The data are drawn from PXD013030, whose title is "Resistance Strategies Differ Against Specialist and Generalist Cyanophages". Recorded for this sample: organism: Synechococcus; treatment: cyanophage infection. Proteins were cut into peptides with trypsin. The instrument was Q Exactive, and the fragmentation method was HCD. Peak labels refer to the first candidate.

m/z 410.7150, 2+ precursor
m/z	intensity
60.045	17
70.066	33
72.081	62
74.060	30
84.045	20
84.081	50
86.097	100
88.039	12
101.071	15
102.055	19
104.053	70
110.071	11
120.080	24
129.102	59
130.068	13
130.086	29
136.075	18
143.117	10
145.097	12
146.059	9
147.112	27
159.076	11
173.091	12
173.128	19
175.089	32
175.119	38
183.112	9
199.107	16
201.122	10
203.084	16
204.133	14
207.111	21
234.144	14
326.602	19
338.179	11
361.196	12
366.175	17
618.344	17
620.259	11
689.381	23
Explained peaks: 147.11 (y1) | 234.14 (y2) | 618.34 (y6) | 689.38 (y7) | 203.08 (b2) | 129.10 (y1-H2O) | 130.09 (y1-NH3) | 201.12 (y4-NH3 2+) | 175.09 (a2) | 60.05 (Imm-S) | 84.05 (Imm-E-H2O) | 84.08 (Imm-K-NH3) | 86.10 (Imm-L/I) | 102.06 (Imm-E) | 104.05 (Imm-M)
Top hit: MAEALASK
Posterior probability: 99%
PTMs: none; Theoretical neutral mass: 819.4160 Da; Mass error: -0.7 ppm; Bonds covered: 4 of 7; Observed mass: 819.415 Da; Residues the ladder does not order: E3-A6